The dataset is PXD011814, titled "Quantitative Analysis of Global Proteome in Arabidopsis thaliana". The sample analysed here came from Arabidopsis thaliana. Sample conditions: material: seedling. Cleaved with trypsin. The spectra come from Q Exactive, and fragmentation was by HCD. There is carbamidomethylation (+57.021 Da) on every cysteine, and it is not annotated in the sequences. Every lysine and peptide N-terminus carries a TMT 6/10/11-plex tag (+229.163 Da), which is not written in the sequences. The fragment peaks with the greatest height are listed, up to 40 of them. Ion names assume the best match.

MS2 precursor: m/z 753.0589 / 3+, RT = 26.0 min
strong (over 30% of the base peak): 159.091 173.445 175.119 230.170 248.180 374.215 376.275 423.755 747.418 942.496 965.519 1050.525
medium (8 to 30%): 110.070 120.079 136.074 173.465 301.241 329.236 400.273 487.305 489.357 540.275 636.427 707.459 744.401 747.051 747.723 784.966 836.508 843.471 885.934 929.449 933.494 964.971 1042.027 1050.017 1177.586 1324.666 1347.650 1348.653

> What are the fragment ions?
175.119 y(1) +R, 374.215 y(3) +QA, 423.755 y(5)(2+) +KD, 1177.586 y(8) +SED, 1324.666 y(9) +F, 885.934 y(12)(2+) +PYW, 929.449 y(13)(2+) +S, 964.971 y(14)(2+) +A, 329.236 b(1) +V, 400.273 b(2) +A, 487.305 b(3) +S, 747.418 b(5) +PY, 933.494 b(6) +W, 942.496 b(12)(2+), 1042.027 b(14)(2+) +QA, 301.241 a(1), 747.051 parent-H2O(3+), 120.079 immonium F, 136.074 immonium Y, 159.091 immonium W, 230.170 tag ion

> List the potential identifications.
VASPYWFSEDKDQAR
Match probability: 99%